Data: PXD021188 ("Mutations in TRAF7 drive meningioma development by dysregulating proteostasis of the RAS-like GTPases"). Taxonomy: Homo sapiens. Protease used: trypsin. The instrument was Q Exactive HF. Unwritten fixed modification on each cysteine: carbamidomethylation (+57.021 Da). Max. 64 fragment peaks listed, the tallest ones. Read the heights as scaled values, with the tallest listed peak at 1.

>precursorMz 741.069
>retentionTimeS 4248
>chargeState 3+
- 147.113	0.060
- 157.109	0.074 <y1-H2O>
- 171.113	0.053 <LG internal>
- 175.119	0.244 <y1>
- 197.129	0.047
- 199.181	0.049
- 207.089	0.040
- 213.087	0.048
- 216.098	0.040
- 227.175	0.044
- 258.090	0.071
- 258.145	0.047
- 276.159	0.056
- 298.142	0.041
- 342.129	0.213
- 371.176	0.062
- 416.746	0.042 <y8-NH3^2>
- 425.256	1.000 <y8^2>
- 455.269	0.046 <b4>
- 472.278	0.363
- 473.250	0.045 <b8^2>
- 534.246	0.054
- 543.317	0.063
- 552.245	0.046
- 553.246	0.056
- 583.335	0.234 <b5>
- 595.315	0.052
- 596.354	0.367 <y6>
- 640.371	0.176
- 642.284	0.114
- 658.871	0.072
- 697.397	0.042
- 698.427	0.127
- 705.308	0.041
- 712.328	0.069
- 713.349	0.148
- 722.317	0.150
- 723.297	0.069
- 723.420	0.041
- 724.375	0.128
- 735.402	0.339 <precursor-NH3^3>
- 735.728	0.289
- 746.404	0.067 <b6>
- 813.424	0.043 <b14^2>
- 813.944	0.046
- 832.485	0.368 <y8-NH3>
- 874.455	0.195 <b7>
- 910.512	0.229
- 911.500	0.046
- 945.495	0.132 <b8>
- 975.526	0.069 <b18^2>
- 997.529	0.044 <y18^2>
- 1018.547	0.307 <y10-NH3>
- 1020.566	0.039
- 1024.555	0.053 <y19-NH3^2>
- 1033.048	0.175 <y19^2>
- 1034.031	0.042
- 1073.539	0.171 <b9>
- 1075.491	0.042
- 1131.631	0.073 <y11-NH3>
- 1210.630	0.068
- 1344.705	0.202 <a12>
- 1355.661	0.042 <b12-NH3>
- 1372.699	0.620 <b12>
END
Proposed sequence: RALNQYQAQLGEPRPGLGPR (confidence 99%)
Theoretical neutral mass: 2220.1876 Da
Intensity explained: 59%
Backbone bonds with an ion: 12 of 19
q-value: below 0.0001
Protein's organism: Homo sapiens
Measured neutral mass: 2220.185 Da